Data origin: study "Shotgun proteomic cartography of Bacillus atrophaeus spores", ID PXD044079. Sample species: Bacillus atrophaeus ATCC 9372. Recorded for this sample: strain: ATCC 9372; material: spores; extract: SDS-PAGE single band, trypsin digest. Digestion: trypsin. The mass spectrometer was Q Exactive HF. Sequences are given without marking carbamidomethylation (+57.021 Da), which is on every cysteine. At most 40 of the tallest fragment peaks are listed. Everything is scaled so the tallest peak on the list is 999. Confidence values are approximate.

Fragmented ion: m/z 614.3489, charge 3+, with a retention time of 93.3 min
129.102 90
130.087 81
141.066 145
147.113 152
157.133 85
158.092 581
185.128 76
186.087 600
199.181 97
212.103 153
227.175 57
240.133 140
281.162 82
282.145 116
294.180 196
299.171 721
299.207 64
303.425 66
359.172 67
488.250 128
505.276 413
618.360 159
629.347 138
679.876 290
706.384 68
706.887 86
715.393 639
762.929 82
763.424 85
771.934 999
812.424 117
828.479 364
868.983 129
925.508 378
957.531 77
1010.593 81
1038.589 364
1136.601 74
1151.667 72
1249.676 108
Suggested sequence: NAILATGSRPIELPNFK
Confidence: almost certain, 99%
Monoisotopic mass: 1840.0207 Da | Error: +2.3 ppm | Intensity explained: 79% | Cleavages seen: 10 of 16 | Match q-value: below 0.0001 | Protein's organism: Bacillus atrophaeus | Residues whose order the peaks leave open: N1-A2, G7-R9, P10-E12, P14-N15
Peak labels: y(1)-H2O at 129.102; y(1)-NH3 at 130.087; y(1) at 147.113; internal-AI-CO at 157.133; a(2) at 158.092; internal-AI at 185.128; b(2) at 186.087; internal-IL-CO at 199.181; internal-PN at 212.103; internal-IL at 227.175; b(3)-H2O at 281.162; b(3)-NH3 at 282.145; y(2) at 294.180; b(3) at 299.171; internal-PNF at 359.172; y(4)-NH3 at 488.250; y(4) at 505.276; y(5) at 618.360; y(11) 2+ at 629.347; y(12) 2+ at 679.876; y(13)-H2O 2+ at 706.384; y(13)-H2O 2+ iso1 at 706.887; y(13) 2+ at 715.393; y(14)-H2O 2+ at 762.929; y(14)-NH3 2+ at 763.424; y(14) 2+ at 771.934; y(15) 2+ at 828.479; y(8) at 957.531